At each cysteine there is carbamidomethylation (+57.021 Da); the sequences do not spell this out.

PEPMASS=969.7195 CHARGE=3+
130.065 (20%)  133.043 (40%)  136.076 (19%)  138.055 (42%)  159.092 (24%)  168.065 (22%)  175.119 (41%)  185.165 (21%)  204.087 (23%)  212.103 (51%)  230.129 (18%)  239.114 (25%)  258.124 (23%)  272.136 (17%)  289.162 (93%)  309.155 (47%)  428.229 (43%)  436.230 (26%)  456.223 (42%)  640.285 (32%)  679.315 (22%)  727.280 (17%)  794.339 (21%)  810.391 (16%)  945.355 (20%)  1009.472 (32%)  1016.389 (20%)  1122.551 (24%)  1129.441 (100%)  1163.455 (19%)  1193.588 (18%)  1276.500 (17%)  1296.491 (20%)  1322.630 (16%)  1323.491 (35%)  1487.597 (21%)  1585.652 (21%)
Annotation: 133.043 [imm(C(cam))] | 136.076 [imm(Y)] | 175.119 [y1] | 212.103 [int. PN] | 239.114 [b2] | 272.136 [y2-NH3] | 289.162 [y2] | 309.155 [int. PPN] | 456.223 [int. PPNF] | 640.285 [b6] | 727.280 [y5] | 945.355 [y7] | 1016.389 [b9] | 1129.441 [y9] | 1163.455 [b10] | 1276.500 [y10] | 1323.491 [b11] | 1487.597 [y12]
Putative peptide: HTLGCASECFCPPNFPSSMYCDNR (high, 99%)
Mods: only the fixed ones | Calculated monoisotopic mass: 2906.1339 Da | Precursor mass error: +0.9 ppm | Explained intensity: 59% | Source protein: Osteomodulin (OMD, F6ZRQ3) | Residues: 58-81 | Precursor neutral mass: 2906.137 Da | Residues whose order the peaks leave open: H1-T2, L3-A6, S7-C9, P13-N14, P16-S17, S18-M19, Y20-D22

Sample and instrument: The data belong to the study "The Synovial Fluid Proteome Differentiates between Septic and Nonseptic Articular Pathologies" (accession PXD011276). The sample is from Equus caballus. Conditions of this sample: material: synovial fluid; health: osteoarthritis; extract: ProteoMiner low-abundance protein enrichment, on-bead tryptic digest. Cleavage enzyme: trypsin. The experiment used Q Exactive as its mass spectrometer.